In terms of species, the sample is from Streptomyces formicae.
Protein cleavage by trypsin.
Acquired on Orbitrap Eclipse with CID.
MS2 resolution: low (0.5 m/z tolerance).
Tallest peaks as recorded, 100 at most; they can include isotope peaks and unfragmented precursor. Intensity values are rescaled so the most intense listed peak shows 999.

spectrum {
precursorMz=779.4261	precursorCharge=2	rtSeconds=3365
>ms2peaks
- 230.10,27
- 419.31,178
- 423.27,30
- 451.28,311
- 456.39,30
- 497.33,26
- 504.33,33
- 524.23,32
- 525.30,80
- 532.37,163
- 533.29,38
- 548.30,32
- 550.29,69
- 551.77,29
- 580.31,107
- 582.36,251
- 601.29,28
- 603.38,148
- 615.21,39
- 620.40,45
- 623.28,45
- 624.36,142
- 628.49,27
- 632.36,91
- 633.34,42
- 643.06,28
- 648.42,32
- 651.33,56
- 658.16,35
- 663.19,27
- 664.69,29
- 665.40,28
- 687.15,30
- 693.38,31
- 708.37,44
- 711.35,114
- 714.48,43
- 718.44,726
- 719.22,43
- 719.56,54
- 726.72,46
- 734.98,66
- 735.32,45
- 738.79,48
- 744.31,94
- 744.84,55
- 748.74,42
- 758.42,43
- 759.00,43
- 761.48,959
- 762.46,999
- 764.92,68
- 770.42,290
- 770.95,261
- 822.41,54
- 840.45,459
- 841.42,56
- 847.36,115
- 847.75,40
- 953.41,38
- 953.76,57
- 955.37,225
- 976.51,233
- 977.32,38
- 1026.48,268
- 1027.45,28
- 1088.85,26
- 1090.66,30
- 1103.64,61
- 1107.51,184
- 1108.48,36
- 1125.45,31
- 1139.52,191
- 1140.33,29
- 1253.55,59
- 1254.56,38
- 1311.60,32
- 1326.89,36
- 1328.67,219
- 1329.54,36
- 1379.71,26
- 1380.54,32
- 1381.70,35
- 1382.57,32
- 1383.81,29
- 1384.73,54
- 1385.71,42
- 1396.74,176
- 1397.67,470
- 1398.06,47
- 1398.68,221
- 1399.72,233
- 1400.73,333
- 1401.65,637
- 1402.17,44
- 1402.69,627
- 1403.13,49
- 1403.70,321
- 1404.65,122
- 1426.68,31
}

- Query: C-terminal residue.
  Lysine (K)

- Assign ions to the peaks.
  451.28 y1; 582.36 y2; 711.35 y3; 840.45 y4; 955.37 y5; 1026.48 y6; 1139.52 y7; 419.31 b1; 532.37 b2; 603.38 b3; 718.44 b4; 847.36 b5; 976.51 b6; 1107.51 b7; 693.38 y3-H2O; 822.41 y4-H2O; 504.33 a2; 770.42 p-H2O 2+; 533.29 b2 M+1; 841.42 y4 M+1; 977.32 b6 M+1; 1027.45 y6 M+1; 1108.48 b7 M+1; 1140.33 y7 M+1

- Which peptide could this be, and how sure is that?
  (tmtpro)-NLADEEMK(tmtpro)
Certainty: 0.99

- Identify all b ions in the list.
  b1, b2, b3, b4, b5, b6 and b7.

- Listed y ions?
  y1, y2, y3, y4, y5, y6 and y7.

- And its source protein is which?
  Putative nucleotide sugar-1-phosphate transferase (KY5_7127, A0A291QL22), residues 145 to 152.